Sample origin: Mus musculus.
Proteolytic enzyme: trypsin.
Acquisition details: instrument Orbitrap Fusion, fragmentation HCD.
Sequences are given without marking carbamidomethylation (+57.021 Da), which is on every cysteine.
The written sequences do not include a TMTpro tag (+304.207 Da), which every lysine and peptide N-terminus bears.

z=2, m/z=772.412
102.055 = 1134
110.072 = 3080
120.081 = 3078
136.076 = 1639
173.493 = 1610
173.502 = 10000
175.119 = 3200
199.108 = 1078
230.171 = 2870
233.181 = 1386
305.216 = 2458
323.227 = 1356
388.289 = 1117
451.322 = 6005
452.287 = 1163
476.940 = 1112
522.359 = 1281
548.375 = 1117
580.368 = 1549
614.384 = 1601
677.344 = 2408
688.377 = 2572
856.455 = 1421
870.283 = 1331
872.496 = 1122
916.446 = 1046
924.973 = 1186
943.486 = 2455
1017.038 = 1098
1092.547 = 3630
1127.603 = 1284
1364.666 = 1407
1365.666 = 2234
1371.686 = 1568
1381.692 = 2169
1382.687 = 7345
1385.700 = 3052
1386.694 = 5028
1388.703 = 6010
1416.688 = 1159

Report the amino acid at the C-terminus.
R (arginine).

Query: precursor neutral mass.
The expression (m/z − 1.00728) × 2 evaluates to 1542.809 Da.

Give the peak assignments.
175.12 y1; 688.38 y6; 1092.55 y10; 452.29 b1; 856.46 b5; 943.49 b6; 1127.60 b8; 102.06 imm E; 120.08 imm F; 305.22 tag ion

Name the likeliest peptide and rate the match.
#1 FGFAESIANQR (99%)

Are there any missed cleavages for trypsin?
No.

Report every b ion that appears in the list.
b1, b5, b6 and b8.